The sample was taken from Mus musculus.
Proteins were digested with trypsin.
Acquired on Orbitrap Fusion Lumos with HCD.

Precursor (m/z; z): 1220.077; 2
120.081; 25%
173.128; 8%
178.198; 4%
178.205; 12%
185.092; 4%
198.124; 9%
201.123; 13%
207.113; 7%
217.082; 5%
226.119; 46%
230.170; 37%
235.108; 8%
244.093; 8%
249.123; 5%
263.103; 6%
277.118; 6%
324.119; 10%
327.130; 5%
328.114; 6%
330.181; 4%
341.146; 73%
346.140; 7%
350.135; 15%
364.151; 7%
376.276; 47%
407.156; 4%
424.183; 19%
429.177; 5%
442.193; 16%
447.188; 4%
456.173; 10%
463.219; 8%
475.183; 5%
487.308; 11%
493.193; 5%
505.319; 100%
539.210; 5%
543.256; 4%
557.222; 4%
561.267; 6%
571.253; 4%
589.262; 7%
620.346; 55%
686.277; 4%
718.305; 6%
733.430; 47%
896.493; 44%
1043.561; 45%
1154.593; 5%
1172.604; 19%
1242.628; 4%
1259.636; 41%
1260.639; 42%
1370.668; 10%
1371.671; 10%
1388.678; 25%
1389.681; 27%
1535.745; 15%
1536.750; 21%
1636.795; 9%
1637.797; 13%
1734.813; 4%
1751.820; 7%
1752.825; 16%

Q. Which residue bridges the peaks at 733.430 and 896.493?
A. The gap comes to 163.063. The residue that fits is tyrosine (Y), residue mass 163.063.

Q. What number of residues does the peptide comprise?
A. Its length is 18 residues.

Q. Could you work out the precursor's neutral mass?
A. In daltons, 2438.139, from (m/z − 1.00728) × 2.

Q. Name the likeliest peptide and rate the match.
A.
1. ISFDPQDTFESEFYLDEK[TMT6plex] | 99%

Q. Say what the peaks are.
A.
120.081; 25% [imm(F)]
173.128; 8% [a2]
178.198; 4% [?]
178.205; 12% [?]
185.092; 4% [?]
198.124; 9% [PQ-CO internal]
201.123; 13% [b2]
207.113; 7% [SF-CO internal]
217.082; 5% [DT internal]
226.119; 46% [PQ internal]
230.170; 37% [intact tag]
235.108; 8% [SF internal]
244.093; 8% [QD internal]
249.123; 5% [TF internal]
263.103; 6% [FD internal]
277.118; 6% [FE internal]
324.119; 10% [?]
327.130; 5% [?]
328.114; 6% [?]
330.181; 4% [b3-H2O]
341.146; 73% [DPQ internal]
346.140; 7% [DTF-H2O internal]
350.135; 15% [SFD internal]
364.151; 7% [DTF internal]
376.276; 47% [y1]
407.156; 4% [?]
424.183; 19% [?]
429.177; 5% [?]
442.193; 16% [PQDT internal]
447.188; 4% [SFDP internal]
456.173; 10% [DPQD internal]
463.219; 8% [b4]
475.183; 5% [?]
487.308; 11% [y2-H2O]
493.193; 5% [DTFE internal]
505.319; 100% [y2]
539.210; 5% [?]
543.256; 4% [?]
557.222; 4% [?]
561.267; 6% [?]
571.253; 4% [?]
589.262; 7% [PQDTF internal]
620.346; 55% [y3]
686.277; 4% [?]
718.305; 6% [PQDTFE internal]
733.430; 47% [y4]
896.493; 44% [y5]
1043.561; 45% [y6]
1154.593; 5% [y7-H2O]
1172.604; 19% [y7]
1242.628; 4% [?]
1259.636; 41% [y8]
1260.639; 42% [y8 iso1]
1370.668; 10% [y9-H2O]
1371.671; 10% [y9-H2O iso1]
1388.678; 25% [y9]
1389.681; 27% [y9 iso1]
1535.745; 15% [y10]
1536.750; 21% [y10 iso1]
1636.795; 9% [y11]
1637.797; 13% [y11 iso1]
1734.813; 4% [?]
1751.820; 7% [y12]
1752.825; 16% [?]